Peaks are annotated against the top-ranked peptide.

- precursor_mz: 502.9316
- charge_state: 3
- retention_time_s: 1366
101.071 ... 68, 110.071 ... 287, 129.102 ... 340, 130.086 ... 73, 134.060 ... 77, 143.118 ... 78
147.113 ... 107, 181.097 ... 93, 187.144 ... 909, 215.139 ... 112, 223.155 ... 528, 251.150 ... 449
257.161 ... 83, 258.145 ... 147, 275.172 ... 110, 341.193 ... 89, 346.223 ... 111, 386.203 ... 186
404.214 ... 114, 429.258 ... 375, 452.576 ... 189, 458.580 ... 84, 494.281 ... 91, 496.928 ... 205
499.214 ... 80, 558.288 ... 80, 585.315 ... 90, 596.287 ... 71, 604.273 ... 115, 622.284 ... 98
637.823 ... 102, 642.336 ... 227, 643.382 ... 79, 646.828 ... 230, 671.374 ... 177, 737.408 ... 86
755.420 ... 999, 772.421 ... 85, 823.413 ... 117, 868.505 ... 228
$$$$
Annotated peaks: 147.113: y(1) +K, 275.172: y(2) +Q, 404.214: y(3) +E, 622.284: y(4) +W[Dioxidation], 646.828: y(10)^2+, 215.139: b(2) +TI, 772.421: b(7), 129.102: y(1)-H2O, 130.086: y(1)-NH3, 257.161: y(2)-H2O, 258.145: y(2)-NH3, 386.203: y(3)-H2O, 604.273: y(4)-H2O, 637.823: y(10)-H2O^2+, 187.144: a(2), 496.928: prec-H2O^3+, 101.071: imm(Q)
Suggested sequence: TIKKDEGIW[Dioxidation]EQK
Conf.: 90%
Mods: dioxidation on W9
Formula: C66H107N17O23
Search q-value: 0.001
Protein match: Mitotic chromosome and X-chromosome-associated protein mix-1 (mix-1, Q09591)
Precursor neutral mass: 1505.773 Da
Stretches of unproven order: T1-I2, K3-G7

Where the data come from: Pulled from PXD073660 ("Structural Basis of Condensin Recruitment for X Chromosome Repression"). The sample derives from Caenorhabditis elegans. Sample conditions: treatment: BS3 cross-linking; dose: 0.5 mM BS3; extract: in-gel trypsin digest of cross-linked bands. Digestion protease: trypsin. MS/MS acquired on Orbitrap Ascend.